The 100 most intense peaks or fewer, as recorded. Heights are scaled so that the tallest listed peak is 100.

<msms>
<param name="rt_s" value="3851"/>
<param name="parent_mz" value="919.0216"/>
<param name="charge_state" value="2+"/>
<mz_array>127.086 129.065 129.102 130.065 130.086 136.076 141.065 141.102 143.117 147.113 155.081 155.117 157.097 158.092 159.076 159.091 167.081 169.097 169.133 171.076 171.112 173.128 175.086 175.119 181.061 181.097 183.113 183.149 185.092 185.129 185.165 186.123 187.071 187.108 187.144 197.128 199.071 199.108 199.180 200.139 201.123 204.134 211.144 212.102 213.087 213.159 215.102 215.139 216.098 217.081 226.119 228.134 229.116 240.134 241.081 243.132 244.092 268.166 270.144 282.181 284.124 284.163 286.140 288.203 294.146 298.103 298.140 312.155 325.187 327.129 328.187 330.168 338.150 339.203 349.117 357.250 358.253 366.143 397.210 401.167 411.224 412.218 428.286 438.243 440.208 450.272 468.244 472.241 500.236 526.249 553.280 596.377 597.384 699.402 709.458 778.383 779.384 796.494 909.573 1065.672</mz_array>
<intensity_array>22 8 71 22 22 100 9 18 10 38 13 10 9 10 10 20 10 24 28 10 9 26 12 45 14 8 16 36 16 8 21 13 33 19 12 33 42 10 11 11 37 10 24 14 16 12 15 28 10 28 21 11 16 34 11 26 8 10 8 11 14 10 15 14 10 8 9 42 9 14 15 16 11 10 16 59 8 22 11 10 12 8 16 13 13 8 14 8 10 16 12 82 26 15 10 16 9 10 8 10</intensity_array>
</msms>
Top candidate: ESIVDVEGVISIPAAPIK
P(correct): 99%
Also possible: none
Modifications: none | Chemical formula: C83H141N19O27 | Calculated mass: 1836.0244 Da | Mass error: +2.3 ppm | Bond coverage: 10 of 17 | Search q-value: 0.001 | Neutral mass: 1836.029 Da | Order not fixed by the main ion series: E1-S2, V4-E7, G8-V9, P13-A14, P16-I17
Peaks accounted for: 129.102 (y1-H2O); 130.086 (y1-NH3); 147.113 (y1); 199.071 (b2-H2O); 217.081 (b2); 240.134 (internal-PAA); 282.181 (internal-IPA); 286.140 (internal-VEG); 312.155 (b3-H2O); 328.187 (internal-IVD); 330.168 (b3); 357.250 (y3); 358.253 (y3 iso1); 401.167 (internal-DVEG); 411.224 (b4-H2O); 428.286 (y4); 450.272 (internal-PAAPI); 526.249 (b5-H2O); 596.377 (y6); 597.384 (y6 iso1); 709.458 (y7); 796.494 (y8); 909.573 (y9); 1065.672 (y11)

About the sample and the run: Digestion enzyme: trypsin. Spectra were acquired by HCD fragmentation.